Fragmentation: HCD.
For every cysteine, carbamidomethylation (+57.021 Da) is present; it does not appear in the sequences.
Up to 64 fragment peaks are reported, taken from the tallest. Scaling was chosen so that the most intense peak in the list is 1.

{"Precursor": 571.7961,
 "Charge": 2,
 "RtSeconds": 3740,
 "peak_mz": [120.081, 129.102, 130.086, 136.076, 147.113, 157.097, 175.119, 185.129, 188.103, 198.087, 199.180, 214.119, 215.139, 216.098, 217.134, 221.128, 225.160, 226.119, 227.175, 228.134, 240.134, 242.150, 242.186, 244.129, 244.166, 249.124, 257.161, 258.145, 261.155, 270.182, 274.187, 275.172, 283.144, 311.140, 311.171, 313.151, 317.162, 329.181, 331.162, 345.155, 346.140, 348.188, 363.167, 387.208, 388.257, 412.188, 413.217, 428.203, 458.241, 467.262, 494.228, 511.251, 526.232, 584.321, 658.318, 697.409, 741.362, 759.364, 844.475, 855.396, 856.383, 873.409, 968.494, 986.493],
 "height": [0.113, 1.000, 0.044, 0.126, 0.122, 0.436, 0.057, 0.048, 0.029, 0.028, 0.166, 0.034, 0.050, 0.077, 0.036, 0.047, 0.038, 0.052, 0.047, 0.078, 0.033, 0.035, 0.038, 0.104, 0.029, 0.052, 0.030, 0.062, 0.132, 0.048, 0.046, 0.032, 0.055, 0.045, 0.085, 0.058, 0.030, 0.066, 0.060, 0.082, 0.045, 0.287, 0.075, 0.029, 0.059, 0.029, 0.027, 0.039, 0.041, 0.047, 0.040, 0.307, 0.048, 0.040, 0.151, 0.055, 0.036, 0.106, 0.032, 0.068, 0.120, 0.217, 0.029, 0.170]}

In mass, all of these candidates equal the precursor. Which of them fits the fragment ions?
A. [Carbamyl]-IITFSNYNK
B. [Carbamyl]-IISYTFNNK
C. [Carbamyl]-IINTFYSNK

The answer is [Carbamyl]-IINTFYSNK, option C. b and y ions with a match: 7 for A, 6 for B and 10 for C.

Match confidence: very high, 99%
Matched peaks: y1+ at 147.113 | y2+ at 261.155 | y3+ at 348.188 | y4+ at 511.251 | y5+ at 658.318 | y6+ at 759.364 | y7+ at 873.409 | y8+ at 986.493 | b1+ at 157.097 | b2+ at 270.182 | y1-NH3+ at 130.086 | y2-NH3+ at 244.129 | y3-NH3+ at 331.162 | y4-NH3+ at 494.228 | y6-H2O+ at 741.362 | y7-H2O+ at 855.396 | y7-NH3+ at 856.383 | y7-H2O++ at 428.203 | b4-H2O+ at 467.262 | a1+ at 129.102 | a2+ at 242.186 | NT-CO internal at 188.103 | NT-H2O internal at 198.087 | NT internal at 216.098 | TF-CO internal at 221.128 | IN internal at 228.134 | TF internal at 249.124 | FY-CO internal at 283.144 | FY internal at 311.140 | INT-H2O internal at 311.171 | INT internal at 329.181 | NTF-H2O internal at 345.155 | NTF internal at 363.167 | TFY internal at 412.188 | NTFY internal at 526.232 | F immonium at 120.081 | Y immonium at 136.076